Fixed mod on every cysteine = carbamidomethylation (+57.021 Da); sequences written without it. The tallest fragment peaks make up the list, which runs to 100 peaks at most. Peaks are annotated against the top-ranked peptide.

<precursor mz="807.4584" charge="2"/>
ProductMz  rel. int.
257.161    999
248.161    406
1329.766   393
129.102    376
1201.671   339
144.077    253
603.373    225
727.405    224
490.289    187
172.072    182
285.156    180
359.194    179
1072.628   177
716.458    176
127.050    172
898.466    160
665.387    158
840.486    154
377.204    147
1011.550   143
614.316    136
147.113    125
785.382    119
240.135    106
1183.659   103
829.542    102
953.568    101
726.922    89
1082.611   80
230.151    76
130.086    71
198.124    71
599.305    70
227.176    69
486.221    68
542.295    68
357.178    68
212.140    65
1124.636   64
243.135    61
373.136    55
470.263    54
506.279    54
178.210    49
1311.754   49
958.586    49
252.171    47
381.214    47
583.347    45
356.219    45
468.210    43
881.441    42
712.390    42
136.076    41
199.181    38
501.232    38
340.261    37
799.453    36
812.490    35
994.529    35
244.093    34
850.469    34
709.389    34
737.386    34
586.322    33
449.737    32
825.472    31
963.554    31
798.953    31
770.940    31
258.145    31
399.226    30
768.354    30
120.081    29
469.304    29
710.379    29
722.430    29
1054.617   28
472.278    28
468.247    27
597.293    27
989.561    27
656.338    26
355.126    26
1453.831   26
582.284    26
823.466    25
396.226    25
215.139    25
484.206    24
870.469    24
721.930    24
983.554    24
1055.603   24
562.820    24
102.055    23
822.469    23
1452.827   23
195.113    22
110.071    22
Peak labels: 147.11 -> y1, 490.29 -> y4, 603.37 -> y5, 958.59 -> y8, 1072.63 -> y9, 1201.67 -> y10, 1329.77 -> y11, 665.39 -> y11²⁺, 721.93 -> y12²⁺, 542.30 -> b4, 656.34 -> b5, 1011.55 -> b8, 506.28 -> b8²⁺, 1124.64 -> b9, 562.82 -> b9²⁺, 129.10 -> y1-H2O, 130.09 -> y1-NH3, 258.15 -> y2-H2O, 472.28 -> y4-H2O, 1054.62 -> y9-H2O, 1055.60 -> y9-NH3, 1183.66 -> y10-H2O, 1311.75 -> y11-H2O, 396.23 -> b3-NH3, 994.53 -> b8-NH3, 983.55 -> a8, 798.95 -> prec-NH3²⁺, 357.18 -> ENI internal, 102.06 -> imm(E), 722.43 -> y12²⁺ isotope, 799.45 -> prec-NH3²⁺ isotope
Interpretation: (ac)-EIKENINKLTLEK (prob. 95%)
Modifications: acetylation on the N-terminus; Molecular formula: C71H124N18O24; Share of listed intensity explained: 34%; Bond coverage: 8 of 12; Observed mass: 1612.902 Da; Order taken from the database: I6-K8, T10-E12

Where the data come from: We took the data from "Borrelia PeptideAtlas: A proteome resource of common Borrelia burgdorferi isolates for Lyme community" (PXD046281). Sampled organism(s): Borreliella burgdorferi. Recorded for this sample: run type: fraction series; strain: B31-5A4; extract: total proteome, high pH reversed-phase fractionation; fraction: fraction 11.